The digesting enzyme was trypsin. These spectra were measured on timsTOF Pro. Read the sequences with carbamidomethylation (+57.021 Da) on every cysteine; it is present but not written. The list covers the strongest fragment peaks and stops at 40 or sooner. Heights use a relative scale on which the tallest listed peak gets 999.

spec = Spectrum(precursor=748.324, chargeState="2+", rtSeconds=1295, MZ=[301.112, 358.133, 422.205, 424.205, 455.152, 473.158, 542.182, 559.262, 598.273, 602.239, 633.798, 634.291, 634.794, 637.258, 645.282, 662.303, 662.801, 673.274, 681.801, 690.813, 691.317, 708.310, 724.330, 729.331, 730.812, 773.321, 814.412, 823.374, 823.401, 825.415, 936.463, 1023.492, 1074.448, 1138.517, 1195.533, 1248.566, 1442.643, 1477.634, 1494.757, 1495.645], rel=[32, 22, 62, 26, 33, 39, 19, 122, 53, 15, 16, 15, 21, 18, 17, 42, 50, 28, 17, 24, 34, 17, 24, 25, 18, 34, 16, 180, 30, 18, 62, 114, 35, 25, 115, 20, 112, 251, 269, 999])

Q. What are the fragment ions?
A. 301.112 [b4], 358.133 [b5], 422.205 [y4], 455.152 [b6-H2O], 473.158 [b6], 542.182 [b7-H2O], 559.262 [y5], 598.273 [y11²⁺], 633.798 [y12²⁺], 645.282 [a8], 662.303 [y13²⁺], 662.801 [y13²⁺ isotope], 673.274 [b8], 681.801 [y14-H2O²⁺], 690.813 [y14²⁺], 691.317 [y14²⁺ isotope], 823.374 [y7], 936.463 [y8], 1023.492 [y9], 1074.448 [b11], 1138.517 [y10], 1195.533 [y11], 1248.566 [y12-H2O], 1495.645 [prec]

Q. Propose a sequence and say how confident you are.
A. DGGAGDSLTYHSGMK
How sure: 99%

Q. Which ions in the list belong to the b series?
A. b4, b5, b6, b8 and b11.

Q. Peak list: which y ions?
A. y4, y5, y7, y8, y9, y10, y11, y12, y13 and y14.

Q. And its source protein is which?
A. Fibrinogen C-terminal domain-containing protein (A0A8K9XFG7, Oncorhynchus mykiss), residues 160 to 174 (shared; other genes: 8).